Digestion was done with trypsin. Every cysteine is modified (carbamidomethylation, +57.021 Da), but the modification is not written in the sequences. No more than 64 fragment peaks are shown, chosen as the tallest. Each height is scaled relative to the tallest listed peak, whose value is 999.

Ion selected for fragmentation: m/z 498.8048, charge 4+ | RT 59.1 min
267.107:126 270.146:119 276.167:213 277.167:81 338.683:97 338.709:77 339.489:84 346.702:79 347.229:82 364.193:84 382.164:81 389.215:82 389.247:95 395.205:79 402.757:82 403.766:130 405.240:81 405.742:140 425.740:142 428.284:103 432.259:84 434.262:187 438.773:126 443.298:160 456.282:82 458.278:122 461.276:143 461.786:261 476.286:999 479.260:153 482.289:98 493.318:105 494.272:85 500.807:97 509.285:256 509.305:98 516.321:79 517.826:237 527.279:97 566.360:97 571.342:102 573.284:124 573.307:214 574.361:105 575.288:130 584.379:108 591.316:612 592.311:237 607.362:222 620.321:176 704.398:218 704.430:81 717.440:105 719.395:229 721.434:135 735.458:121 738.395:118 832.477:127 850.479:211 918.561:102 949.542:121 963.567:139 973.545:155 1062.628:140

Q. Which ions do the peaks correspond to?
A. 276.17 is y2, 389.25 is y3, 395.21 is internal-EHK, 425.74 is b7(2+), 456.28 is internal-KDVI, 458.28 is y4-18, 476.29 is y4, 479.26 is b4, 494.27 is internal-VEHK, 509.29 is internal-HKKD, 573.31 is y5-18, 591.32 is y5, 607.36 is b5, 704.40 is y6, 717.44 is b6-18, 735.46 is b6, 832.48 is b7-18, 850.48 is b7, 949.54 is b8, 1062.63 is b9

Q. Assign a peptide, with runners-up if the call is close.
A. LVEHKKDVIILLDSITR, probability 99%

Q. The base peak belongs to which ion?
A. m/z 476.286 is y4: the last 4 residues (SITR), charge 1+.

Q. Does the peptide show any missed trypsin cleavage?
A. Cleavage was missed after K5 and K6, for a total of 2.

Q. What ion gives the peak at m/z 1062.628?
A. Peak m/z 1062.628 -> b9: the first 9 residues (LVEHKKDVI), charge 1+.